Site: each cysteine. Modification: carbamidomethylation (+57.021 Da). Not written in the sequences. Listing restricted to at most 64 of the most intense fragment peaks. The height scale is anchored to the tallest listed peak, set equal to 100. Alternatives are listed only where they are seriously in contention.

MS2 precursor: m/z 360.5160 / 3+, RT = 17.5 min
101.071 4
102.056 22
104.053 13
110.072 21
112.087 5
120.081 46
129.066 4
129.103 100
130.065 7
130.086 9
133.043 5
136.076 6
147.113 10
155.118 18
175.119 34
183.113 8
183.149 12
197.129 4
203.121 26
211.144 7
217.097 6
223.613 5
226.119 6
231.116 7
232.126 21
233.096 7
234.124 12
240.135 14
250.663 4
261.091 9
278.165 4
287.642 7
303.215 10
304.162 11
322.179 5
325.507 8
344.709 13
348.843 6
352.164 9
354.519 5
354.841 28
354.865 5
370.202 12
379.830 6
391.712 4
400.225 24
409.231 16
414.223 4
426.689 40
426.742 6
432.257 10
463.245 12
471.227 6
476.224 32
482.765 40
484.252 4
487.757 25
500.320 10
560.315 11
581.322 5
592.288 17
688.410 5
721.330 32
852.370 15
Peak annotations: 175.12 y1, 303.22 y2, 463.25 y3, 232.13 y3(2+), 592.29 y4, 721.33 y5, 852.37 y6, 426.69 y6(2+), 476.22 y7(2+), 223.61 y3-NH3(2+), 287.64 y4-H2O(2+), 352.16 y5-H2O(2+), 211.14 b2-NH3, 471.23 b4-NH3, 354.84 p-NH3(3+), 102.06 immonium E, 104.05 immonium M, 112.09 immonium R-NH3, 133.04 immonium C(cam)
Peptide matches:
1) KVMEECKR 99%
Theoretical neutral mass: 1078.5263 Da; Mass error: -0.2 ppm; Bond coverage: 7 of 7; Order not fixed by the main ion series: none

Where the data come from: Sampled organism(s): Homo sapiens. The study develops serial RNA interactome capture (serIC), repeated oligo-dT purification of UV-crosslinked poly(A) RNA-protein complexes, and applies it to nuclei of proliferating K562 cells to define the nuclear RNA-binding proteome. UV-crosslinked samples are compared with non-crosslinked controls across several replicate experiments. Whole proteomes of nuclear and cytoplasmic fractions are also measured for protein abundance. Experimental condition: strain: K562; material: nuclear fraction; extract: total protein; method: nanoLC-MS/MS Q Exactive Plus, data-dependent. Digestion enzyme: trypsin. Precursors were fragmented using HCD.